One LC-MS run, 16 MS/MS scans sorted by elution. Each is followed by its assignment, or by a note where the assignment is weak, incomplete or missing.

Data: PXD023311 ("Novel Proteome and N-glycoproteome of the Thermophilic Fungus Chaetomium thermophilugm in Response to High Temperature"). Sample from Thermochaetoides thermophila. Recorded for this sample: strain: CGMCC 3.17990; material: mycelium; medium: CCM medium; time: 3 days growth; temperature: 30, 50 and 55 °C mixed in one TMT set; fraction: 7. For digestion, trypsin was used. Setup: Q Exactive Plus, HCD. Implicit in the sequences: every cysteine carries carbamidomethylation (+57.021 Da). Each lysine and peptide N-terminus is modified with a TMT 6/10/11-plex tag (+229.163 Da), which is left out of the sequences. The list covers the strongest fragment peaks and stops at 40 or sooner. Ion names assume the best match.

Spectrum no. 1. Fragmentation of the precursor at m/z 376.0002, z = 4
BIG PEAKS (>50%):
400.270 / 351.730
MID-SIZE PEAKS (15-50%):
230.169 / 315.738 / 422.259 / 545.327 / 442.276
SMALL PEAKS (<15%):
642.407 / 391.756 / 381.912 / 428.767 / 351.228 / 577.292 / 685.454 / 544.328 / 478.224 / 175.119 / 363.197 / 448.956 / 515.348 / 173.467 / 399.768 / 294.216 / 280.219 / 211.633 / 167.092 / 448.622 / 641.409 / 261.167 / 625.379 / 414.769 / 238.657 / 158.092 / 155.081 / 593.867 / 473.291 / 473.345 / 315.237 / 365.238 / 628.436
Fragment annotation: y5(2+) (400.270) | b1(2+) (294.216) | b2(2+) (351.730) | b4(2+) (428.767) | y2-17 (515.348) | y3-17 (628.436) | y4-17 (685.454) | y5-17(2+) (391.756) | int(PG) (155.081) | intact tag (230.169)
Interpretation: KDPGLRK
P(correct): 35%
Other contenders: none

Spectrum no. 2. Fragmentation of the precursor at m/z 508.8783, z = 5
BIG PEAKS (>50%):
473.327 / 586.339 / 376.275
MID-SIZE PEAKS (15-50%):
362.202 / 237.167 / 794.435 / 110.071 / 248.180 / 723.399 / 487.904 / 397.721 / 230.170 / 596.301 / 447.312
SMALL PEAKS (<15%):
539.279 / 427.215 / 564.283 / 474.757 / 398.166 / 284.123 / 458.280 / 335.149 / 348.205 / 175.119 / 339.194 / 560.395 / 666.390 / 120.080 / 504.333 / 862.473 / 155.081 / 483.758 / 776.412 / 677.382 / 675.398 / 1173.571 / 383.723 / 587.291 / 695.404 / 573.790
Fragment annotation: none made
Interpretation: no confident match

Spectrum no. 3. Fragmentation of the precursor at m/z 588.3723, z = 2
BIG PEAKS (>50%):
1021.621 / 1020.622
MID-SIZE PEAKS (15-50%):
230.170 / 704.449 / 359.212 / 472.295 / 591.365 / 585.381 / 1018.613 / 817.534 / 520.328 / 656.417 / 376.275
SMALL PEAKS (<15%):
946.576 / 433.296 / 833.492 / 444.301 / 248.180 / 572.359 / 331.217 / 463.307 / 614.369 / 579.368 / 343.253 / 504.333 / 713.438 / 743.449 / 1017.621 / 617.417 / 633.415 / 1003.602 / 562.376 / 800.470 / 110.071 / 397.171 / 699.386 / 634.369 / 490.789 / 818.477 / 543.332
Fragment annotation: y1 (376.275) | y2 (433.296) | y3 (520.328) | y4 (591.365) | y5 (704.449) | y6 (817.534) | b1 (359.212) | b2 (472.295) | b3 (585.381) | b4 (656.417) | b5 (743.449) | b6 (800.470) | a1 (331.217) | a2 (444.301) | prec-18(2+) (579.368) | intact tag (230.170)
Interpretation: EILASGK
P(correct): 45%
Other contenders: ELLASGK (prob. 45%)
Leucine and isoleucine cannot be told apart here.

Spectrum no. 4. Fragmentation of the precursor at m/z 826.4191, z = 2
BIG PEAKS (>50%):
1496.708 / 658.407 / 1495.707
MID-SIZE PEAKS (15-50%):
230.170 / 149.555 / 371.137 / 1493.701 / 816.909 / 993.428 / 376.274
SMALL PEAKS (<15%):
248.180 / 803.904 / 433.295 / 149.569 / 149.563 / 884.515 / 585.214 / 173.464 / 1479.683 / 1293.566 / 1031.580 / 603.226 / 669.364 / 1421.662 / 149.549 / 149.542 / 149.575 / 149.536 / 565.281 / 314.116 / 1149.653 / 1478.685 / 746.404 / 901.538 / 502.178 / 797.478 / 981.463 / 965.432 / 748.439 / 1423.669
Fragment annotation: none made
Interpretation: unassigned

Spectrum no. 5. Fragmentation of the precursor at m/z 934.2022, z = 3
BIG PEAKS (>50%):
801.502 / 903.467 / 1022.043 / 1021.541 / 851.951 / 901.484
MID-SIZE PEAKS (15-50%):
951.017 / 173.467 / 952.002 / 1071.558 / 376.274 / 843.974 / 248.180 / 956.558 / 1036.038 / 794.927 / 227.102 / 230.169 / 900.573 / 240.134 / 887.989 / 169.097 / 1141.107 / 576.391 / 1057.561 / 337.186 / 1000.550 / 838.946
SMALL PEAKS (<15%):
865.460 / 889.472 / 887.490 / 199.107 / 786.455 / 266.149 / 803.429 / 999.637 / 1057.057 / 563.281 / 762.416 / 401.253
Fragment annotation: y1 (376.274) | y3 (576.391) | y5 (801.502) | y5(2+) (401.253) | y6 (900.573) | y7 (999.637) | b13(2+) (794.927) | b14(2+) (851.951) | b15(2+) (901.484) | b16(2+) (951.017) | b17(2+) (1000.550) | intact tag (230.169)
Interpretation: SALRPYIAPTSSDNVVVPQSLK
P(correct): 90%
Other contenders: none
Formula: C120[13C]8H212N30[15N]2O37
Monoisotopic mass: 2799.5900 Da
Explained intensity: 36%
Bond coverage: 7 of 21
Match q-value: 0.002

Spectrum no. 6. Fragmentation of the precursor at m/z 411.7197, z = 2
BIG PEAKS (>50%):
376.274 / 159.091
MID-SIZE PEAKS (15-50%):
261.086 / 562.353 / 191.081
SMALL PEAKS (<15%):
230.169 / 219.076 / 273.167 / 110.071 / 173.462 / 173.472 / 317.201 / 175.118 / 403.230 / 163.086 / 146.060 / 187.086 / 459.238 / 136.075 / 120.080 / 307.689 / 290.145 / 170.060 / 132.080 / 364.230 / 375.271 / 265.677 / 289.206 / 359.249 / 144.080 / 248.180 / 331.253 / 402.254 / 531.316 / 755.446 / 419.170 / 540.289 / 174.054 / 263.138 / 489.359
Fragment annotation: none made
Interpretation: not identified

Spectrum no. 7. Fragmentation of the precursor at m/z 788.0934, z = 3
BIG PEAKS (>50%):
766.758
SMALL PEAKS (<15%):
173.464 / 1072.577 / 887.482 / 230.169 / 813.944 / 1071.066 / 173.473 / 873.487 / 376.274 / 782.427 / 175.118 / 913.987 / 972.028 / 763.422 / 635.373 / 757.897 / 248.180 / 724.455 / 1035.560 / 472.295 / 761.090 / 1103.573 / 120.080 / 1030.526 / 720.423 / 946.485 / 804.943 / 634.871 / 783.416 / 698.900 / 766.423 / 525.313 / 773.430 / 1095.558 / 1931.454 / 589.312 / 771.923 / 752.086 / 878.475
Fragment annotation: y1 (175.118) | y5 (589.312) | b2 (472.295) | b9(2+) (634.871) | b10(2+) (698.900) | b11(2+) (763.422) | b12(2+) (813.944) | b13(2+) (887.482) | y5-64 (525.313) | y7-64 (773.430) | y9-64 (1030.526) | b4-17 (724.455) | b12-18(2+) (804.943) | b13-18(2+) (878.475) | prec-64(3+) (766.758) | immonium F (120.080) | intact tag (230.169) | b9(2+) isotope (635.373)
Interpretation: IELRPTSIEQETFPAM[+15.9949]VR
P(correct): 90%
Other contenders: none
Formula: C101[13C]4H173N26[15N]O32S
Monoisotopic mass: 2361.2565 Da
Explained intensity: 62%
Bond coverage: 7 of 17
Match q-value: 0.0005

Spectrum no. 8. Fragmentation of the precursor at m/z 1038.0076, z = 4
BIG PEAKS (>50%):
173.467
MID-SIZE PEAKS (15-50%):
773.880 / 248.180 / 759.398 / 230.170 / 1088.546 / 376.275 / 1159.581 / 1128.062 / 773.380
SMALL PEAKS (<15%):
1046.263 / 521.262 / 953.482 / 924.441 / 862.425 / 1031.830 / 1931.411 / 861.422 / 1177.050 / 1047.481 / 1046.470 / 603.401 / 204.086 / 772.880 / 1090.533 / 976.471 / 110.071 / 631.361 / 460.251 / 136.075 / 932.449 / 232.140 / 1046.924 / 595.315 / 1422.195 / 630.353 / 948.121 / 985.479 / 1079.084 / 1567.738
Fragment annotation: none made
Interpretation: none found

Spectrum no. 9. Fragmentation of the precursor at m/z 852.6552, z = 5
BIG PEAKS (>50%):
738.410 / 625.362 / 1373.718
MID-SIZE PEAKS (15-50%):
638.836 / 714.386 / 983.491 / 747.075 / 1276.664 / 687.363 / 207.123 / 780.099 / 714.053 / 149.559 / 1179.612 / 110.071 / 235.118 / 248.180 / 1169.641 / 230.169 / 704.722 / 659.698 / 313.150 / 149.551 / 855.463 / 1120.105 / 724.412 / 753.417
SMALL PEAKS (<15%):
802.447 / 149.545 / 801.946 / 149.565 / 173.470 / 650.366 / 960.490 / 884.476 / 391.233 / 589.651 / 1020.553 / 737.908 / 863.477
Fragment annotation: none made
Interpretation: no reliable match

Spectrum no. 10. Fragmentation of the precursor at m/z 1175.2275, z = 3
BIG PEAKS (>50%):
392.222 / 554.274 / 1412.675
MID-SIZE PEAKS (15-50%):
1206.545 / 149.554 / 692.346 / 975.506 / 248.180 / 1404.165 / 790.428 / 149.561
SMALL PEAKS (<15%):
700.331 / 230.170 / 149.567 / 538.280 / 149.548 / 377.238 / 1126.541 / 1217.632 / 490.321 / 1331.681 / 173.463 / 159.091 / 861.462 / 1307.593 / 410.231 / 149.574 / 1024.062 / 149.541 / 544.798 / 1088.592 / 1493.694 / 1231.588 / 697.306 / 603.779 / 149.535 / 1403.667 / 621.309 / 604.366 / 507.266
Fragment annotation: none made
Interpretation: unidentified

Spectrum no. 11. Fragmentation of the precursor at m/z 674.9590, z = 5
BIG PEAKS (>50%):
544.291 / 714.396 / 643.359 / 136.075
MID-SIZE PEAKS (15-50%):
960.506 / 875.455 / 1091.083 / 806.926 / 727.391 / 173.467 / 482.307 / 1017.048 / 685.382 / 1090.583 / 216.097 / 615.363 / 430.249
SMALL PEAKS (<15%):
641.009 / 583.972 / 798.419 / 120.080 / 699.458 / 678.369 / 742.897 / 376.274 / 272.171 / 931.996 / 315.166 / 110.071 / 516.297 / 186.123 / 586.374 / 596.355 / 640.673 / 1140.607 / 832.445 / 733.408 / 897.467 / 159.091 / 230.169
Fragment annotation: none made
Interpretation: unassigned

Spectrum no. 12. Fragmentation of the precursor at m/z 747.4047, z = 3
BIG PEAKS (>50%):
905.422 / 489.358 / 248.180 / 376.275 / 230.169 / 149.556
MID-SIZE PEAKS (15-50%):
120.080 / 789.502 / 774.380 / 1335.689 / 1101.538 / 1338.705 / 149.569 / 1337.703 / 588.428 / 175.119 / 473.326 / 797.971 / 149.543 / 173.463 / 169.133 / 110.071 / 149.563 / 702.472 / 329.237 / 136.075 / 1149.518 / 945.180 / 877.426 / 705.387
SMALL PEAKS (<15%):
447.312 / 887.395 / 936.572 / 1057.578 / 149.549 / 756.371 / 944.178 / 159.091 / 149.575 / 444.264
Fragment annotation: none made
Interpretation: no peptide assigned

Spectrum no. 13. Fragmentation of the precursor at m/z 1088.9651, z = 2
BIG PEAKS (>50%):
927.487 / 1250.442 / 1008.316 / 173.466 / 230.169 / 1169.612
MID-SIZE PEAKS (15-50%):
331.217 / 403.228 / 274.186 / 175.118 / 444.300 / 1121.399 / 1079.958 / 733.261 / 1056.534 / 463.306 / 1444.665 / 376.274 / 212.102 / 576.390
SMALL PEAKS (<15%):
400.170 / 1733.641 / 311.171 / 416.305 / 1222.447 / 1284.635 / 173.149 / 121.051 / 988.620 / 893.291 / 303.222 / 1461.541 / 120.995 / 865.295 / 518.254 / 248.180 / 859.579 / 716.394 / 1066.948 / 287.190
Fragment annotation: none made
Interpretation: not identified

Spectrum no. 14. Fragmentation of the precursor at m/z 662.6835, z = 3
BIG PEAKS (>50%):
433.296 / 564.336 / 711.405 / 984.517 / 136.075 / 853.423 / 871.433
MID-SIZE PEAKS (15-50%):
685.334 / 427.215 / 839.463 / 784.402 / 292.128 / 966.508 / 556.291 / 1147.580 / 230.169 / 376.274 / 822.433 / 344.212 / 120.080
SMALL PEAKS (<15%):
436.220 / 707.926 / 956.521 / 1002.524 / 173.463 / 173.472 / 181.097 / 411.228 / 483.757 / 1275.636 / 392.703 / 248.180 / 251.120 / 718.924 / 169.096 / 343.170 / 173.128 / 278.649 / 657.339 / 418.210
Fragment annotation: y1 (376.274) | y2 (433.296) | y3 (564.336) | y4 (711.405) | y5 (839.463) | y6 (1002.524) | b1 (344.212) | b3 (556.291) | b4 (685.334) | b5 (784.402) | b6 (871.433) | b7 (984.517) | b8 (1147.580) | b9 (1275.636) | y5-17 (822.433) | b6-18 (853.423) | b7-18 (966.508) | a4 (657.339) | a7 (956.521) | int(YQ) (292.128) | immonium F (120.080) | immonium Y (136.075) | intact tag (230.169)
Interpretation: NPDEVSLYQFMGK
P(correct): 99%
Other contenders: none
Formula: C84[13C]8H142N18[15N]2O26S
Monoisotopic mass: 1985.0334 Da
Explained intensity: 85%
Bond coverage: 11 of 12
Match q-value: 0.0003

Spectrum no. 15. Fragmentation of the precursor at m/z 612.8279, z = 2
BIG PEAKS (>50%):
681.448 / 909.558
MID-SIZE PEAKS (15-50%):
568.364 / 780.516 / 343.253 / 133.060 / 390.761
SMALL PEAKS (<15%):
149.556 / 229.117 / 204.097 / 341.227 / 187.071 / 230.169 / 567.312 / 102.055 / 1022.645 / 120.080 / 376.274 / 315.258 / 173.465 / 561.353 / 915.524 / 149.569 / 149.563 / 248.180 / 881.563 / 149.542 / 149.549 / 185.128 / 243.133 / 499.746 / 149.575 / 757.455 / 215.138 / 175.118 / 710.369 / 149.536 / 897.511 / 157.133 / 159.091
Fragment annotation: none made
Interpretation: unidentified

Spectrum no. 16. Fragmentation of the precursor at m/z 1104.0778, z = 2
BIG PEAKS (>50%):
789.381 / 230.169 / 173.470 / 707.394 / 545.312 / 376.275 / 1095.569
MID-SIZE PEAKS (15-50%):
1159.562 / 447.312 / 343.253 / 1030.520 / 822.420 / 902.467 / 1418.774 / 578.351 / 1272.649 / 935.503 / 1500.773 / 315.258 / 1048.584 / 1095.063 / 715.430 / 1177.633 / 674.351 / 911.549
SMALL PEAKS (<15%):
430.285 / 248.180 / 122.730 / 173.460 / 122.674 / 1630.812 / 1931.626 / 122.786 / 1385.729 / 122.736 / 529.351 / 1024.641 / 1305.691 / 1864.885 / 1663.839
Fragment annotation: y1 (376.275) | y2 (447.312) | y3 (578.351) | y4 (707.394) | y5 (822.420) | y6 (935.503) | y7 (1048.584) | y8 (1177.633) | y9 (1305.691) | y10 (1418.774) | y14 (1864.885) | b1 (343.253) | b2 (430.285) | b3 (545.312) | b4 (674.351) | b5 (789.381) | b6 (902.467) | b7 (1030.520) | b8 (1159.562) | b9 (1272.649) | b10 (1385.729) | b11 (1500.773) | a1 (315.258) | prec-18(2+) (1095.063) | prec-17(2+) (1095.569) | intact tag (230.169)
Interpretation: ISDEDLQELLDEMAK
P(correct): 99%
Other contenders: none
Formula: C89[13C]8H161N19[15N]2O34S
Monoisotopic mass: 2206.1445 Da
Explained intensity: 80%
Bond coverage: 14 of 14
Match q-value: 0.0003